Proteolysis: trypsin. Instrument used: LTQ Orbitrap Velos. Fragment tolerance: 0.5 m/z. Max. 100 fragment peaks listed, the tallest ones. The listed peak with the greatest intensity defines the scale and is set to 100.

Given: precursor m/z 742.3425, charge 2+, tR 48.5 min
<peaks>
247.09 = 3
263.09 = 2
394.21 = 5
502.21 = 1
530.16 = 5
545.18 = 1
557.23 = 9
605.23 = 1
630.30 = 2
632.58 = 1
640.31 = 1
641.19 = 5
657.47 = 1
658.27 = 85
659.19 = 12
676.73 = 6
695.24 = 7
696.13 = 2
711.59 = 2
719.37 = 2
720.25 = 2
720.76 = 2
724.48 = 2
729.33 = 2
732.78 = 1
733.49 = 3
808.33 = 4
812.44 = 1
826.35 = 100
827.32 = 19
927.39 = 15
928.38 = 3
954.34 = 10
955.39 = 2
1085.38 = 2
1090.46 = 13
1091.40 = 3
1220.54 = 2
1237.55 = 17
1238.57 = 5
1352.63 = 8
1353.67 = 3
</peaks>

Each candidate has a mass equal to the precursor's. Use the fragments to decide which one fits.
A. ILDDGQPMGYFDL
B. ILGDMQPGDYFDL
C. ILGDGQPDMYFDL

Choice B (ILGDMQPGDYFDL). Matched b and y fragment ions: 7 for A, 14 for B and 8 for C.

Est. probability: 99%
Fragment ions: 247.09 (y2) | 394.21 (y3) | 530.16 (b5) | 557.23 (y4) | 640.31 (b6-H2O) | 641.19 (b6-NH3) | 658.27 (b6) | 659.19 (b6 M+1) | 733.49 (parent-H2O++) | 808.33 (y7-H2O) | 812.44 (b8) | 826.35 (y7) | 827.32 (y7 M+1) | 927.39 (b9) | 928.38 (b9 M+1) | 954.34 (y8) | 955.39 (y8 M+1) | 1085.38 (y9) | 1090.46 (b10) | 1091.40 (b10 M+1) | 1220.54 (b11-NH3) | 1237.55 (b11) | 1238.57 (b11 M+1)